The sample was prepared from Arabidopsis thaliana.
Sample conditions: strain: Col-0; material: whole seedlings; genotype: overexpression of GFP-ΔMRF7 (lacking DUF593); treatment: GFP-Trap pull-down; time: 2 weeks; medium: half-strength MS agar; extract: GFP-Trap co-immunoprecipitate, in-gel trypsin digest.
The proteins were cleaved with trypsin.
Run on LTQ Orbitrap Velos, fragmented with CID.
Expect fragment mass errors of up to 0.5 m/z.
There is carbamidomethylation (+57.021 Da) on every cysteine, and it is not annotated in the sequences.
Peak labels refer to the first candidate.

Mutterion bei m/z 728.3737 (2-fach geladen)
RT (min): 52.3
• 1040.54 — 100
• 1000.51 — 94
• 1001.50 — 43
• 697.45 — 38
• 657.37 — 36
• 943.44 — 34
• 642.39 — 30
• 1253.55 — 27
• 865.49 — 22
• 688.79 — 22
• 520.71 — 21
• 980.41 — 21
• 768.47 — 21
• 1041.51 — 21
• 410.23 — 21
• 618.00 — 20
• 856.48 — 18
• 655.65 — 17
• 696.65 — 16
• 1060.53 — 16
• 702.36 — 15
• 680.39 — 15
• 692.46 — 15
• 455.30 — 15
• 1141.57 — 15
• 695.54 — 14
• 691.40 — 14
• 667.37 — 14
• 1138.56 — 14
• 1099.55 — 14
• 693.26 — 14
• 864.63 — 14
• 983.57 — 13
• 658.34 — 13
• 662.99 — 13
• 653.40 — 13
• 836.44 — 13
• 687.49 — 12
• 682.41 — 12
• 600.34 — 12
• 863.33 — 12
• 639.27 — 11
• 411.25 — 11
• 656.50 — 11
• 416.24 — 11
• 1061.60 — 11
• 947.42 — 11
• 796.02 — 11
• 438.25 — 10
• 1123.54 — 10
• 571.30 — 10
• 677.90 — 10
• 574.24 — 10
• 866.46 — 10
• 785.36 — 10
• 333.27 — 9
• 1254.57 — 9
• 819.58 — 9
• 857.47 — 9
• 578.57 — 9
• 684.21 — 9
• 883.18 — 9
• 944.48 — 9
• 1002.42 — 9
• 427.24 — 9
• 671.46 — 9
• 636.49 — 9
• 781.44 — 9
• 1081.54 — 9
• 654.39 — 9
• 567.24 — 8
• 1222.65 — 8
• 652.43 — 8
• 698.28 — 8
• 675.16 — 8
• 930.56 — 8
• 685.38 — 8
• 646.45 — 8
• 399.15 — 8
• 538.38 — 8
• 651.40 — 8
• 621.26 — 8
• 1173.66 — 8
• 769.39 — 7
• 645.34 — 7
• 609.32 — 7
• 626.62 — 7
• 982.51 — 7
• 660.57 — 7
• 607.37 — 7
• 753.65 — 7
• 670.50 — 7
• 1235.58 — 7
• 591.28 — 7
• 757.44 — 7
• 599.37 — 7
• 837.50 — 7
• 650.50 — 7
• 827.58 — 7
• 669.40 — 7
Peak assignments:
mz,ion
333.27,y3 +VSK
642.39,y6 +PLV
757.44,y7 +D
943.44,y9 +GE
1040.54,y10 +P
1141.57,y11 +T
571.30,y11^2
416.24,b4
1123.54,b11
1222.65,b12 +V
399.15,b4-NH3
944.48,y9 iso1
1041.51,y10 iso1
Shortlist: {"GQETPGEDPLVVSK": "99%"}
Chemical formula: C62H102N16O24
Precursor neutral mass: 1454.733 Da
Order not fixed by the main ion series: G1-E3, G6-E7, P9-V11, S13-K14